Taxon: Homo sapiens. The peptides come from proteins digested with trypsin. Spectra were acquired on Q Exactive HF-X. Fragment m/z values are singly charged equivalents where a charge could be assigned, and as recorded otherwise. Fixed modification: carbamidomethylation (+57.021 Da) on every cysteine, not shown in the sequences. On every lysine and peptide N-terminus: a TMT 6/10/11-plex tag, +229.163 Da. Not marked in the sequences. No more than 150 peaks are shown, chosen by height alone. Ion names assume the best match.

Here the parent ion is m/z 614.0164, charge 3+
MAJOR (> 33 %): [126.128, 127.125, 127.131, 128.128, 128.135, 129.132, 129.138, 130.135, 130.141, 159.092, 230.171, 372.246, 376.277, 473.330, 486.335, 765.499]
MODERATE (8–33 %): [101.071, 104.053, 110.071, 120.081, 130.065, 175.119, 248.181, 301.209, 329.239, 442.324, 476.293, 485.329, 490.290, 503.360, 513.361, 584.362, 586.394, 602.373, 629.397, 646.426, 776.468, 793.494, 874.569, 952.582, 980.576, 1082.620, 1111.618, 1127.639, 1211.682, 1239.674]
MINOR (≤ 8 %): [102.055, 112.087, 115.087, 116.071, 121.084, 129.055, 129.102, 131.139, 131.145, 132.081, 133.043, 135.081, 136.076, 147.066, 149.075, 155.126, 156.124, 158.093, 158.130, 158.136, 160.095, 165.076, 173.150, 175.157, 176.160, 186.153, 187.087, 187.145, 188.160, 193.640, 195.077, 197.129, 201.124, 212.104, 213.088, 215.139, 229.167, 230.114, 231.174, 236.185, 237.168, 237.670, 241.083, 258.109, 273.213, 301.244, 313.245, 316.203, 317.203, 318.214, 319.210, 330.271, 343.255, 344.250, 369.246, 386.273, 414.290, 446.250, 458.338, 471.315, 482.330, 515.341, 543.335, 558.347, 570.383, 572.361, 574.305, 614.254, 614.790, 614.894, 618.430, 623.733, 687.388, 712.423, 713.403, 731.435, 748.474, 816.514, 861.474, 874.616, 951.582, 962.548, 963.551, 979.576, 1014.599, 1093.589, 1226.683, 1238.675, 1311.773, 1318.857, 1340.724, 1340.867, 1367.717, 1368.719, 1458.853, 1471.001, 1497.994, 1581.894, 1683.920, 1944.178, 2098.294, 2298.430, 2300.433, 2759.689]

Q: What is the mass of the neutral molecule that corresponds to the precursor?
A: 1839.027 Da = 3 × (m/z − 1.00728).

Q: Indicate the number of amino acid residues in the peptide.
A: 10 residues in total.

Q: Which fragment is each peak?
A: [(376.28, "y1"), (473.33, "y2"), (237.17, "y2 2+"), (602.37, "y3"), (861.47, "y5"), (386.27, "b1"), (193.64, "b1 2+"), (646.43, "b3"), (793.49, "b4"), (979.58, "b5"), (490.29, "b5 2+"), (1238.68, "b7"), (1367.72, "b8"), (584.36, "y3-H2O"), (712.42, "y4-H2O"), (713.40, "y4-NH3"), (482.33, "b2-NH3"), (629.40, "b3-NH3"), (776.47, "b4-NH3"), (962.55, "b5-NH3"), (1093.59, "b6-NH3"), (618.43, "a3"), (765.50, "a4"), (951.58, "a5"), (101.07, "immonium Q"), (102.06, "immonium E"), (104.05, "immonium M"), (112.09, "immonium R-NH3"), (120.08, "immonium F"), (159.09, "immonium W"), (230.17, "intact tag"), (126.13, "reporter"), (127.13, "reporter"), (127.13, "reporter"), (128.13, "reporter"), (128.14, "reporter"), (129.13, "reporter"), (129.14, "reporter"), (130.14, "reporter"), (130.14, "reporter"), (131.14, "reporter"), (131.15, "reporter"), (121.08, "immonium F M+1"), (160.10, "immonium W M+1"), (231.17, "intact tag M+1"), (237.67, "y2 2+ M+1"), (1368.72, "b8 M+1")]

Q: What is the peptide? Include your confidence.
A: RLFFWMQEPK - near certain, 99%

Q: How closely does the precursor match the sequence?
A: Calculation gives m/z 614.0163, hence an error of +0.1 ppm.